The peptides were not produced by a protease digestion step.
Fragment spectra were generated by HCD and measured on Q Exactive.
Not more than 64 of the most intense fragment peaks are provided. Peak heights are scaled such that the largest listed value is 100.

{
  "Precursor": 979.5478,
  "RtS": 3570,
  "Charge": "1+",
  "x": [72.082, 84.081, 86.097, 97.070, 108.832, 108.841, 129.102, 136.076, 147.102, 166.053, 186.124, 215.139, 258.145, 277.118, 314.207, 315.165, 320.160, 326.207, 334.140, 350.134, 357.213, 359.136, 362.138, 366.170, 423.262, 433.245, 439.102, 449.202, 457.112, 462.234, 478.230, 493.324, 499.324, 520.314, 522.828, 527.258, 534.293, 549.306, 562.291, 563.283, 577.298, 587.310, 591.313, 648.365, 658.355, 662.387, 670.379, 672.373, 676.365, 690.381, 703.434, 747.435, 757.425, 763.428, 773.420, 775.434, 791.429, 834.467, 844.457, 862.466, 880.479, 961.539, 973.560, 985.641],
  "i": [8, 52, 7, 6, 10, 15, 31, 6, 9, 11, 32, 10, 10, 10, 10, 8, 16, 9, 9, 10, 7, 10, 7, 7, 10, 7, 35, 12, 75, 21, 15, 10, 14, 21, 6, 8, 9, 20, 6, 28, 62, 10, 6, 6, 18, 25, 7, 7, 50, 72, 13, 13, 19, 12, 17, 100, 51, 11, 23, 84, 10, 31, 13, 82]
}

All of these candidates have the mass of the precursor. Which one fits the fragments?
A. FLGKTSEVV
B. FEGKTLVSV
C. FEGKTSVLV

It is B, FEGKTLVSV. The number of matched b and y ions is 1 for A, 8 for B and 6 for C.

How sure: secure, 99%
Peak assignments:
72.082	immonium V
84.081	immonium K-NH3
86.097	immonium L/I
277.118	b2
314.207	internal TLV
334.140	b3
462.234	b4
563.283	b5
658.355	b6-H2O
676.365	b6
703.434	y7
747.435	a7
757.425	b7-H2O
775.434	b7
834.467	a8
844.457	b8-H2O
862.466	b8
961.539	precursor-H2O
Probable second peptide in the scan: KEGYVLTAV (1+), giving b2 258.145, b3 315.165, b4 478.230, b5 577.298, b6 690.381, b7 791.429